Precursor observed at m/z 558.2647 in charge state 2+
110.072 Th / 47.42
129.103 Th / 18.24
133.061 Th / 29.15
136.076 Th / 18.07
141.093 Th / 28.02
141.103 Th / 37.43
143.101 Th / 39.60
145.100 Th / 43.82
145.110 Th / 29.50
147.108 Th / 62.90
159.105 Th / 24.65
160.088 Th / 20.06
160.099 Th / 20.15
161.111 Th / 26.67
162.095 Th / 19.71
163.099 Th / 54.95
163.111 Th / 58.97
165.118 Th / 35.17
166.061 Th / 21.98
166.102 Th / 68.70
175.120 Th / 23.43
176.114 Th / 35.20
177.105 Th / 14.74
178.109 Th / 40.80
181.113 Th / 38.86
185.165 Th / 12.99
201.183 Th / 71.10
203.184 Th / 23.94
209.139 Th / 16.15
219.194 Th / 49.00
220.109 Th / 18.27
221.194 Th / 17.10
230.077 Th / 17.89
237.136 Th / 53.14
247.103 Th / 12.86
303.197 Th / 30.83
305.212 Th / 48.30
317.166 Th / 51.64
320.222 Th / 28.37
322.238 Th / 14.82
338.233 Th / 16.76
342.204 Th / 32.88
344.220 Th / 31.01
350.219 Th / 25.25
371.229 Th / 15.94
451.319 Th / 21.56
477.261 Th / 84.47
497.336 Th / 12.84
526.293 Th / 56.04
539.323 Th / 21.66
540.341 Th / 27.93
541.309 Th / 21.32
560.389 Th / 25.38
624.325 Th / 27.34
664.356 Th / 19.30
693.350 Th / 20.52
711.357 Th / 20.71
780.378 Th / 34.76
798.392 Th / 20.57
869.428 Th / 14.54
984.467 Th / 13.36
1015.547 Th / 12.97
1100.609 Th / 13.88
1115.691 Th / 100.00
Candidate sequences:
#1 [iTRAQ8plex]-GDFSSANN | high
Mods: an iTRAQ 8-plex tag on the N-terminus; Chemical formula: C39[13C]7H70N13[15N]O18; Calculated mass: 1114.5198 Da; Explained intensity: 16%; Bonds covered: 6 of 7; Taxon: Homo sapiens; Specificity: one end was not made by the enzyme
What each peak is:
110.072 Th / 47.42 = ?
129.103 Th / 18.24 = ?
133.061 Th / 29.15 = y1
136.076 Th / 18.07 = ?
141.093 Th / 28.02 = ?
141.103 Th / 37.43 = ?
143.101 Th / 39.60 = ?
145.100 Th / 43.82 = ?
145.110 Th / 29.50 = ?
147.108 Th / 62.90 = ?
159.105 Th / 24.65 = ?
160.088 Th / 20.06 = ?
160.099 Th / 20.15 = ?
161.111 Th / 26.67 = ?
162.095 Th / 19.71 = ?
163.099 Th / 54.95 = ?
163.111 Th / 58.97 = ?
165.118 Th / 35.17 = ?
166.061 Th / 21.98 = ?
166.102 Th / 68.70 = ?
175.120 Th / 23.43 = ?
176.114 Th / 35.20 = ?
177.105 Th / 14.74 = ?
178.109 Th / 40.80 = ?
181.113 Th / 38.86 = ?
185.165 Th / 12.99 = ?
201.183 Th / 71.10 = ?
203.184 Th / 23.94 = ?
209.139 Th / 16.15 = ?
219.194 Th / 49.00 = ?
220.109 Th / 18.27 = ?
221.194 Th / 17.10 = ?
230.077 Th / 17.89 = y2-NH3
237.136 Th / 53.14 = ?
247.103 Th / 12.86 = y2
303.197 Th / 30.83 = ?
305.212 Th / 48.30 = whole tag
317.166 Th / 51.64 = ?
320.222 Th / 28.37 = ?
322.238 Th / 14.82 = ?
338.233 Th / 16.76 = ?
342.204 Th / 32.88 = ?
344.220 Th / 31.01 = ?
350.219 Th / 25.25 = ?
371.229 Th / 15.94 = ?
451.319 Th / 21.56 = ?
477.261 Th / 84.47 = b2
497.336 Th / 12.84 = ?
526.293 Th / 56.04 = ?
539.323 Th / 21.66 = ?
540.341 Th / 27.93 = ?
541.309 Th / 21.32 = ?
560.389 Th / 25.38 = ?
624.325 Th / 27.34 = b3
664.356 Th / 19.30 = ?
693.350 Th / 20.52 = b4-H2O
711.357 Th / 20.71 = b4
780.378 Th / 34.76 = b5-H2O
798.392 Th / 20.57 = b5
869.428 Th / 14.54 = b6
984.467 Th / 13.36 = ?
1015.547 Th / 12.97 = ?
1100.609 Th / 13.88 = ?
1115.691 Th / 100.00 = ?

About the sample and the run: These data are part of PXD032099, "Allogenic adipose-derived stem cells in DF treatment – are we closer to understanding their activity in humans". The sample was sourced from Homo sapiens. Experimental condition: material: wound scraping; clinical group: neuropathic diabetic foot ulcer. The proteins underwent trypsin digestion. The data come from Q Exactive. Peaks come from MaxQuant's processed lists, in which most multiply charged fragments are given as 1+.